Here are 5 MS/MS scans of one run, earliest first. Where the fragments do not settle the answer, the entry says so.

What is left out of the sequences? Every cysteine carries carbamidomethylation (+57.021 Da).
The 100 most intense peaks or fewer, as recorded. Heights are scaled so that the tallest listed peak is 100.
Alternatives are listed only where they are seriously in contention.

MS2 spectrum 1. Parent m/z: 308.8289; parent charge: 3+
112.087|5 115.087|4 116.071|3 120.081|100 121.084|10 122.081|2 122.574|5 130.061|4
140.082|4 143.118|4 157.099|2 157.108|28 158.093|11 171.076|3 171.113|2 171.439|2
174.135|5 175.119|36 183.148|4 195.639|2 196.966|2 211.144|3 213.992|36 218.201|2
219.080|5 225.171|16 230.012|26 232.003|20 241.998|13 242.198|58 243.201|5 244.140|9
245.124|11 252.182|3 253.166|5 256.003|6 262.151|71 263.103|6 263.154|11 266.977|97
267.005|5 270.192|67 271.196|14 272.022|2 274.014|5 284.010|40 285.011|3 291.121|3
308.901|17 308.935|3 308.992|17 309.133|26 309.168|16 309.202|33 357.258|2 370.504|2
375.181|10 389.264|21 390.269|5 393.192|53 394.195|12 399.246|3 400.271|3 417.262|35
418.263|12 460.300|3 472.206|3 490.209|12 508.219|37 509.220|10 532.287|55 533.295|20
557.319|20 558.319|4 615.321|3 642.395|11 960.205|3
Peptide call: RIFN[Deamidated]MSR
Probability correct: 99%
Backbone bonds with an ion: 5 of 6
Ion assignments:
imm(R-NH3)	112.087
imm(F)	120.081
imm(F) isotope	121.084
y(2)-H2O++	122.574
y(1)-H2O+	157.108
y(1)-NH3+	158.093
y(1)+	175.119
internal-MS	219.080
a(2)+	242.198
a(2)+ isotope	243.201
y(2)-H2O+	244.140
y(2)-NH3+	245.124
b(2)-H2O+	252.182
b(2)-NH3+	253.166
y(2)+	262.151
internal-FN[Deamidated]	263.103
y(2)+ isotope	263.154
b(2)+	270.192
b(2)+ isotope	271.196
y(3)-H2O+	375.181
a(3)+	389.264
a(3)+ isotope	390.269
y(3)+	393.192
y(3)+ isotope	394.195
b(3)-H2O+	399.246
b(3)+	417.262
b(3)+ isotope	418.263
y(4)-H2O+	490.209
y(4)+	508.219
y(4)+ isotope	509.220
b(4)+	532.287
b(4)+ isotope	533.295

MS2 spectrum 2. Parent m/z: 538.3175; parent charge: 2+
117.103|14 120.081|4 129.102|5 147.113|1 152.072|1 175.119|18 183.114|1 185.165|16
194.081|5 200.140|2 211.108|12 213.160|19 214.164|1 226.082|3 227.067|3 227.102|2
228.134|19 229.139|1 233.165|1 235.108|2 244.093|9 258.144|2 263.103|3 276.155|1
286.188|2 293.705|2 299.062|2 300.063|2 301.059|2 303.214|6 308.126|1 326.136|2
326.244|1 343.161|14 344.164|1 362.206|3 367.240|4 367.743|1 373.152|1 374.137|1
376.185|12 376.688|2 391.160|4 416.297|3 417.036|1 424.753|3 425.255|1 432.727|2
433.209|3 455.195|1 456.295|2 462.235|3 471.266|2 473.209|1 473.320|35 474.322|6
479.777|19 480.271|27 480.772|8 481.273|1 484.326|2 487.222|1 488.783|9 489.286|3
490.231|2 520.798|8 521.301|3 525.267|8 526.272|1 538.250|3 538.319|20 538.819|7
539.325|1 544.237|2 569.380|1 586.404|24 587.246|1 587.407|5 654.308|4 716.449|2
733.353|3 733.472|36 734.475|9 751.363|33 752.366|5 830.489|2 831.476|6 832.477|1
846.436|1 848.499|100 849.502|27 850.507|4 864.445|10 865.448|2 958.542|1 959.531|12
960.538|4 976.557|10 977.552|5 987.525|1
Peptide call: VQDFLGIKR
Probability correct: 70%
Alternatives: VQDFLGLKR 30%
Ion assignments (first sequence):
imm(F)	120.081
y(1)+	175.119
a(2)+	200.140
b(2)-NH3+	211.108
b(2)+	228.134
b(2)+ isotope	229.139
internal-DF-CO	235.108
internal-QD	244.093
internal-DF	263.103
y(2)-NH3+	286.188
y(5)++	293.705
y(2)+	303.214
b(3)-NH3+	326.136
b(3)+	343.161
b(3)+ isotope	344.164
y(6)++	367.240
y(6)++ isotope	367.743
internal-DFL	376.185
internal-QDF	391.160
y(3)+	416.297
y(7)++	424.753
y(7)++ isotope	425.255
internal-DFLG	433.209
y(4)-NH3+	456.295
a(4)+	462.235
y(4)+	473.320
y(4)+ isotope	474.322
y(8)-H2O++	479.777
y(8)-NH3++	480.271
y(8)-NH3++ isotope	480.772
y(8)-NH3++ 2nd isotope	481.273
y(8)++	488.783
y(8)++ isotope	489.286
b(4)+	490.231
prec++	538.319
prec++ isotope	538.819
prec++ 2nd isotope	539.325
y(5)-NH3+	569.380
y(5)+	586.404
y(5)+ isotope	587.407
y(6)-NH3+	716.449
y(6)+	733.472
y(6)+ isotope	734.475
y(7)-H2O+	830.489
y(7)-NH3+	831.476
y(7)-NH3+ isotope	832.477
y(7)+	848.499
y(7)+ isotope	849.502
y(7)+ 2nd isotope	850.507
y(8)-H2O+	958.542
y(8)-NH3+	959.531
y(8)-NH3+ isotope	960.538
y(8)+	976.557
y(8)+ isotope	977.552

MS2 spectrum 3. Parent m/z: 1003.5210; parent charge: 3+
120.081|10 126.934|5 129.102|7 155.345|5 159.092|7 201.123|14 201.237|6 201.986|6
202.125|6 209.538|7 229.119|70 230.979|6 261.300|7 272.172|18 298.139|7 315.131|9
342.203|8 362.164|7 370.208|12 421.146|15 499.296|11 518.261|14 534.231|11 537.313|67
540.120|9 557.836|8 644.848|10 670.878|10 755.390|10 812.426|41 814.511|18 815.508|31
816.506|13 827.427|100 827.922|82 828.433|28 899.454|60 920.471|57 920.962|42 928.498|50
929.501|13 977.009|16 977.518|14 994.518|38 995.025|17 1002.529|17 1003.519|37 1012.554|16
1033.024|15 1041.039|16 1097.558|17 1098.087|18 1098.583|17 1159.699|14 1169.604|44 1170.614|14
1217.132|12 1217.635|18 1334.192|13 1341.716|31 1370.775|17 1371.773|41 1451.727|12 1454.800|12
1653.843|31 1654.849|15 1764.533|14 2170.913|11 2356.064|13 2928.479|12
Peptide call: VELSEQQLQLWPSDVDKLSPTDNLPR via the M+1 peak
Probability correct: 90%
Backbone bonds with an ion: 14 of 25
Ion assignments:
imm(W)	159.092
a(2)+	201.123
b(2)+	229.119
y(2)+	272.172
b(3)+	342.203
internal-QQL	370.208
y(4)+	499.296
y(7)+	812.426
y(15)++	827.427
y(15)++ isotope	827.922
y(8)+	899.454
y(16)++	920.471
y(17)++	977.009
y(17)++ isotope	977.518
y(9)-H2O+	994.518
y(9)+	1012.554
y(18)++	1041.039
y(19)++	1097.558
y(21)-NH3++	1217.132
y(21)-NH3++ isotope	1217.635
b(12)+	1451.727
b(14)+	1653.843
b(14)+ isotope	1654.849

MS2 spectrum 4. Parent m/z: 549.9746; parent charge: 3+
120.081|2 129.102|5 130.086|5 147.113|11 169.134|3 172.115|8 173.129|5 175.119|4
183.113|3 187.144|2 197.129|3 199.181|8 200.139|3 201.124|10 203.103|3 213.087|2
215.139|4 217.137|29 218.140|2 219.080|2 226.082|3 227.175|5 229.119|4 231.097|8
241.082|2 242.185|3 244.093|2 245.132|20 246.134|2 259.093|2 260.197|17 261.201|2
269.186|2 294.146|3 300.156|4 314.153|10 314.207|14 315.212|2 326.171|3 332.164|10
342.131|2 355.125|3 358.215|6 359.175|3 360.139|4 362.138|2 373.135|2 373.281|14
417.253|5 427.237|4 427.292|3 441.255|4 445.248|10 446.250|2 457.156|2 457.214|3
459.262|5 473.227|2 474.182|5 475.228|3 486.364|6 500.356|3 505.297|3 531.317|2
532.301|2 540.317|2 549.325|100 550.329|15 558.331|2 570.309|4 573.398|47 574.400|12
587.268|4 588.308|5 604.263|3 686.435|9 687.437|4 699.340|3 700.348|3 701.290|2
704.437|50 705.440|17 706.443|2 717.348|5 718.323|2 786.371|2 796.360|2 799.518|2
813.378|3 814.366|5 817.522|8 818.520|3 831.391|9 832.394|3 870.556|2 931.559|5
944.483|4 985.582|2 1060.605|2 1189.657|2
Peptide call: MLITEENLMSIIIK
Probability correct: 99%
Backbone bonds with an ion: 12 of 13
Ion assignments:
y(1)-H2O+	129.102
y(1)-NH3+	130.086
y(1)+	147.113
internal-SI-CO	173.129
internal-SI-H2O	183.113
y(3)++	187.144
internal-IT-H2O	197.129
internal-LI-CO	199.181
internal-SI	201.124
internal-TE-CO	203.103
internal-TE-H2O	213.087
internal-IT	215.139
a(2)+	217.137
a(2)+ isotope	218.140
internal-MS	219.080
internal-EN-H2O	226.082
internal-LI	227.175
internal-TE	231.097
internal-EE-H2O	241.082
y(2)-H2O+	242.185
internal-EN	244.093
b(2)+	245.132
b(2)+ isotope	246.134
internal-EE	259.093
y(2)+	260.197
y(2)+ isotope	261.201
internal-LMS-H2O	314.153
internal-SII	314.207
internal-SII isotope	315.212
internal-LMS	332.164
internal-TEE-H2O	342.131
internal-EEN-H2O	355.125
b(3)+	358.215
internal-NLM	359.175
internal-TEE	360.139
internal-EEN	373.135
y(3)+	373.281
internal-SIII	427.292
b(4)-H2O+	441.255
internal-LMSI	445.248
internal-LMSI isotope	446.250
b(4)+	459.262
internal-ITEE	473.227
internal-TEEN	474.182
y(4)+	486.364
y(5)+	573.398
y(5)+ isotope	574.400
b(5)+	588.308
b(6)-H2O+	699.340
b(6)-H2O+ isotope	700.348
y(6)+	704.437
y(6)+ isotope	705.440
y(6)+ 2nd isotope	706.443
b(6)+	717.348
y(7)-H2O+	799.518
b(7)-H2O+	813.378
b(7)-NH3+	814.366
y(7)+	817.522
y(7)+ isotope	818.520
b(7)+	831.391
b(7)+ isotope	832.394
y(8)+	931.559
b(8)+	944.483
y(9)+	1060.605
y(10)+	1189.657

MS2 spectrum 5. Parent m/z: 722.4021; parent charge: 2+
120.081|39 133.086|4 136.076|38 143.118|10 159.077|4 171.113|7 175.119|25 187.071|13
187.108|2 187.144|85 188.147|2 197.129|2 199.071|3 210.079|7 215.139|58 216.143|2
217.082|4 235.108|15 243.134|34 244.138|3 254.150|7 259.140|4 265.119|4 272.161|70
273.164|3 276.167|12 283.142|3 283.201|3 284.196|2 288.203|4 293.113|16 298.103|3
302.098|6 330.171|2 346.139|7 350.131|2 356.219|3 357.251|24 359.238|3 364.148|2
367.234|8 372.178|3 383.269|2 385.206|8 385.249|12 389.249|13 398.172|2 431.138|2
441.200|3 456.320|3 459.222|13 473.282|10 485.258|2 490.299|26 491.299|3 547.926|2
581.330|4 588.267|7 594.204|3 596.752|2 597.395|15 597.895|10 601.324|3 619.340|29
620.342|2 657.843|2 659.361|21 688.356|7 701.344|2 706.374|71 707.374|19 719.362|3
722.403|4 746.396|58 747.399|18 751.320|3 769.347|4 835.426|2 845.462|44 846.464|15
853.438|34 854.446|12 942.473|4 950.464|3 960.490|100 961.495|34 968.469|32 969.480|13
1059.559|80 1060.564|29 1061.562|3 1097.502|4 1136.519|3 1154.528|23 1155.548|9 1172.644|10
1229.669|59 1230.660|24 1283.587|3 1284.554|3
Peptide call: TLGLVDVSWNAIR
Probability correct: 99%
Backbone bonds with an ion: 11 of 12
Ion assignments:
internal-LG-CO	143.118
internal-LG	171.113
y(1)+	175.119
internal-VS	187.108
a(2)+	187.144
a(2)+ isotope	188.147
b(2)-H2O+	197.129
b(2)+	215.139
b(2)+ isotope	216.143
b(3)-H2O+	254.150
b(3)+	272.161
b(3)+ isotope	273.164
internal-LGL	284.196
y(2)+	288.203
a(4)+	357.251
y(3)+	359.238
b(4)-H2O+	367.234
internal-GLVD	385.206
b(4)+	385.249
y(4)+	473.282
b(6)-H2O+	581.330
y(5)+	659.361
prec++	722.403
y(6)+	746.396
y(6)+ isotope	747.399
y(7)+	845.462
y(7)+ isotope	846.464
y(8)-H2O+	942.473
y(8)+	960.490
y(8)+ isotope	961.495
y(9)+	1059.559
y(9)+ isotope	1060.564
y(9)+ 2nd isotope	1061.562
y(10)+	1172.644
y(11)+	1229.669

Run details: Sample: Homo sapiens. The digesting enzyme was trypsin. Fragmentation type: HCD.